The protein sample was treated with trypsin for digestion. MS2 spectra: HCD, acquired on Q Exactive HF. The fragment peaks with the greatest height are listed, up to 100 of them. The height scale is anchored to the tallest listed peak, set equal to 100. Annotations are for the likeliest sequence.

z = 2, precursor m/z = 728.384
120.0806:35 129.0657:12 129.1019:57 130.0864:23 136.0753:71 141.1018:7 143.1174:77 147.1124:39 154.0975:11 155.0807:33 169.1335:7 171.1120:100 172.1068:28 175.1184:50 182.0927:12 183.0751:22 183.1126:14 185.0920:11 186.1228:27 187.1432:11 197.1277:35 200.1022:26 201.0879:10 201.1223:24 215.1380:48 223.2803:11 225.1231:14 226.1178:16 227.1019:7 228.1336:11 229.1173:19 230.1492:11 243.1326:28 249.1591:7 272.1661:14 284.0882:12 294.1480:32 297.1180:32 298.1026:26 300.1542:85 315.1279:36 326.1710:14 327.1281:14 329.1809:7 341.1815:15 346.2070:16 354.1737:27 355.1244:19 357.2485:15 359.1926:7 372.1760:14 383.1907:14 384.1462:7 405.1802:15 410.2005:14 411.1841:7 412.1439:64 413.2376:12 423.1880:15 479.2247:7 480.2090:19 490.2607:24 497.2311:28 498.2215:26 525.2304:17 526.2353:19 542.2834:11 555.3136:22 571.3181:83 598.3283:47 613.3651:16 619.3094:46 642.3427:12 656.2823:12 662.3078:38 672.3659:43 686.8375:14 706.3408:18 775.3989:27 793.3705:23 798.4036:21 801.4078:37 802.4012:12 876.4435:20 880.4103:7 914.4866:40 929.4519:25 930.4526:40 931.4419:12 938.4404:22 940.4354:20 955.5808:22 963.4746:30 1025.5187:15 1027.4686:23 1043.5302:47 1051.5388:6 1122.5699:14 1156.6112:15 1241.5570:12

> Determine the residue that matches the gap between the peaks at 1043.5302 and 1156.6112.
Spacing 113.0810 -> leucine or isoleucine (L/I), residue mass 113.0841.

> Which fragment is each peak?
147.1124: y1 +K, 346.2070: y3 +QA, 571.3181: y5 +PQ, 672.3659: y6 +T, 801.4078: y7 +E, 914.4866: y8 +I, 1043.5302: y9 +E, 1156.6112: y10 +I, 171.1120: b2 +AV, 300.1542: b3 +E, 413.2376: b4 +I, 542.2834: b5 +E, 129.1019: y1-H2O, 130.0864: y1-NH3, 201.1223: y2-NH3, 329.1809: y3-NH3, 1025.5187: y9-H2O, 143.1174: a2, 354.1737: internal PQQ, 372.1760: internal EIE

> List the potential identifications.
1. AVEIEIETPQQAK (prob. 99%)